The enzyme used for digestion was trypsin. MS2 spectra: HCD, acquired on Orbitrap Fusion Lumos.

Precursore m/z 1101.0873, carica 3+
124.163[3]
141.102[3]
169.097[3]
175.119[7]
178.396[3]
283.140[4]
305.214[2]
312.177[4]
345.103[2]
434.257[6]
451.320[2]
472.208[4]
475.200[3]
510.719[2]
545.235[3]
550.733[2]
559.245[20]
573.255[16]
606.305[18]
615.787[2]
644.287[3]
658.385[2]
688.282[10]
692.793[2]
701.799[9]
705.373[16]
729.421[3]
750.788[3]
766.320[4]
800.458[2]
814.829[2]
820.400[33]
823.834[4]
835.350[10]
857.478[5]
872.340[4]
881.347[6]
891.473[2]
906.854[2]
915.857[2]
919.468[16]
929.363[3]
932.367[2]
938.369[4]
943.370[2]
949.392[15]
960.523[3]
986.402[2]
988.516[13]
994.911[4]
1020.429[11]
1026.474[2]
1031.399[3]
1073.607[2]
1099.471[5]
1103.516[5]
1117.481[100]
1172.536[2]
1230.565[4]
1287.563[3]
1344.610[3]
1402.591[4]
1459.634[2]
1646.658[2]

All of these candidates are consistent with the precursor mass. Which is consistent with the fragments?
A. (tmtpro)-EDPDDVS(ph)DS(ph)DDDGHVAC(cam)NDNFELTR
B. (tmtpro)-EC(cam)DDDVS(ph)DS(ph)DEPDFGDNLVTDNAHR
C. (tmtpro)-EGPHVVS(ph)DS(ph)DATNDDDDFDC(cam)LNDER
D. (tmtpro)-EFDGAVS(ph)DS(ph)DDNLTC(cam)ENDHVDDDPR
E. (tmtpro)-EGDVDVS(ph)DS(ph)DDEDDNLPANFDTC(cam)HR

Option E.

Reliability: 0.99
Fragment ions:
1117.481	y9
820.400	b5
559.245	y9(2+)
606.305	b3
573.255	y4
919.468	b6
705.373	b4
949.392	y7
1020.429	y8
688.282	y5
835.350	y6
175.119	y1
434.257	b1
1103.516	b8-98
1099.471	y9-18
1230.565	y10
283.140	internal-PAN
472.208	y3
312.177	y2
141.102	internal-PA-28
1344.610	y11
545.235	internal-PANFD
475.200	y7(2+)
169.097	internal-PA
615.787	y10(2+)
550.733	y9-17(2+)
932.367	y7-17
345.103	internal-DDN
510.719	y8(2+)
1459.634	y12
891.473	a6
305.214	cleaved tag